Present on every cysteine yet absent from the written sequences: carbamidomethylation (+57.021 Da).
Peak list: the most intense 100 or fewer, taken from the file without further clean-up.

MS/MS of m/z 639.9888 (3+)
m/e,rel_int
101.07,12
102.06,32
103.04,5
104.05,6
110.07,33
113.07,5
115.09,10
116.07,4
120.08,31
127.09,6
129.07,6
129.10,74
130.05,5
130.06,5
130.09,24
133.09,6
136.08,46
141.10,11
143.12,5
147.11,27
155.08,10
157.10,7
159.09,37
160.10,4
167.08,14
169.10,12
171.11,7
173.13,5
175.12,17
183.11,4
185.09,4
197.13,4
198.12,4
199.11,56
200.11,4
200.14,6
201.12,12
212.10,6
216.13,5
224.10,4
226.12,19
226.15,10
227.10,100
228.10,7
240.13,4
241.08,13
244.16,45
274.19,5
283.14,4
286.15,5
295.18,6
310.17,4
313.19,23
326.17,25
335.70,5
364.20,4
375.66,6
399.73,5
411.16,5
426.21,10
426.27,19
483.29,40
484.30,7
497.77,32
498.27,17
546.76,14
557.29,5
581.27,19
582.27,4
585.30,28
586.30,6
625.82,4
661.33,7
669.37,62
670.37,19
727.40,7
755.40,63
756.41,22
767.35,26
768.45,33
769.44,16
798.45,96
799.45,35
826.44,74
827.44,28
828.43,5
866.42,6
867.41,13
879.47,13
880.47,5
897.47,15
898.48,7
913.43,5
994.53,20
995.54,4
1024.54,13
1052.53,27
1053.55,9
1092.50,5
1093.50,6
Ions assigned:
- y1 +K, 147.11
- y2 +P, 244.16
- y3 +S[+79.9663], 411.16
- y5 +GL, 581.27
- y6 +W, 767.35
- y7 +V, 866.42
- y9 +PE, 1092.50
- y9++, 546.76
- b2 +ER, 286.15
- b5 +IGE, 585.30
- b7 +LG, 755.40
- b8 +A, 826.44
- b10 +PE, 1052.53
- y1-H2O, 129.10
- y1-NH3, 130.09
- y2-H2O, 226.15
- y3-H3PO4, 313.19
- y3-H3PO4++, 157.10
- y4-H3PO4, 426.27
- y5-H3PO4, 483.29
- y6-H3PO4, 669.37
- y6-NH3++, 375.66
- y7-H3PO4, 768.45
- y8-H3PO4, 897.47
- y9-H3PO4, 994.53
- y9-H3PO4++, 497.77
- a1, 102.06
- a7, 727.40
- a8, 798.45
- a10, 1024.54
- int. GA-CO, 101.07
- int. GA, 129.07
- int. AP-CO, 141.10
- int. IG-CO, 143.12
- int. AP, 169.10
- int. IG, 171.11
- int. PE-CO, 199.11
- int. GAP, 226.12
- int. PE, 227.10
- int. PEV, 326.17
- imm. W, 159.09
- imm. W iso1, 160.10
- int. PE-CO iso1, 200.11
- int. PE iso1, 228.10
- y5-H3PO4 iso1, 484.30
- y9-H3PO4++ iso1, 498.27
- y5 iso1, 582.27
- b5 iso1, 586.30
- y6-H3PO4 iso1, 670.37
- b7 iso1, 756.41
- a8 iso1, 799.45
- b8 iso1, 827.44
- y8-H3PO4 iso1, 898.48
- y9-H3PO4 iso1, 995.54
- y9 iso1, 1093.50
Leading candidate: ERIGELGAPEVWGLS[+79.9663]PK
Conf.: confident, 98%
Other possibilities: none in contention
Modified residues: phosphorylation on S15
Chemical formula: C83H133N22O28P
Monoisotopic mass: 1916.9397 Da
Bonds covered: 10 of 16
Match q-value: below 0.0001
Protein match: NF-kappa-B-activating protein (NKAP, Q8N5F7)
Position in protein: 135-151
Taxon: Homo sapiens
Neutral mass: 1916.945 Da
Residues the ladder does not order: E1-R2, I3-E5, L6-G7, P9-E10, G13-L14

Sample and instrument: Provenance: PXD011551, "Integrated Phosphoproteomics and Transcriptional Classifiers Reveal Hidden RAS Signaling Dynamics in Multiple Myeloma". Sample origin: Homo sapiens. Experimental condition: health: multiple myeloma; strain: AMO-1; extract: phosphopeptide enrichment (Fe3+-IMAC). Protease for the digest: trypsin. Measured on Q Exactive Plus (HCD).